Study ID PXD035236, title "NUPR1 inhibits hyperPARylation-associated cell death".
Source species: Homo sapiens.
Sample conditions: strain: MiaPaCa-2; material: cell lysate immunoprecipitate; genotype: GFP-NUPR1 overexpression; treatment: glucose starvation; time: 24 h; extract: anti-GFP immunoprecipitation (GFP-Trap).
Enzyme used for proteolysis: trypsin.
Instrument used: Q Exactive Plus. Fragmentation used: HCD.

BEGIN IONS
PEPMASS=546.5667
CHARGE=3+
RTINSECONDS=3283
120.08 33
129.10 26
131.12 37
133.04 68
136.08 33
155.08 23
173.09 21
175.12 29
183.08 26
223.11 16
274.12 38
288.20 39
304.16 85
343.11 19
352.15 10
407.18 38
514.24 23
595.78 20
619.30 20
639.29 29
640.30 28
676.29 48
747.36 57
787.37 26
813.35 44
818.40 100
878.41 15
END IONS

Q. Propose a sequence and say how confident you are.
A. EAC(+57.02)SYTIHAEGDER
Certainty: near certain

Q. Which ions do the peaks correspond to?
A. y1 175.12; y2 304.16; y6 676.29; y7 813.35; y7++ 407.18; y9++ 514.24; y10++ 595.78; y11++ 639.29; b2-H2O 183.08; b3-H2O 343.11; a2 173.09; internal-SYT 352.15; Imm-C(cam) 133.04; Imm-Y 136.08

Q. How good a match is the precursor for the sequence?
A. The calculated m/z comes out at 546.5669, for an error of -0.3 ppm.

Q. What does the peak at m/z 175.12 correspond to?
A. You are looking at y1 at m/z 175.12, which corresponds to the last residue (R), charge 1+.

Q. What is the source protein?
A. Malonate--CoA ligase ACSF3, mitochondrial (ACSF3, Q4G176), residues 397 to 410.

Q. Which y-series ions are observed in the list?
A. y1, y2, y6, y7, y9, y10 and y11.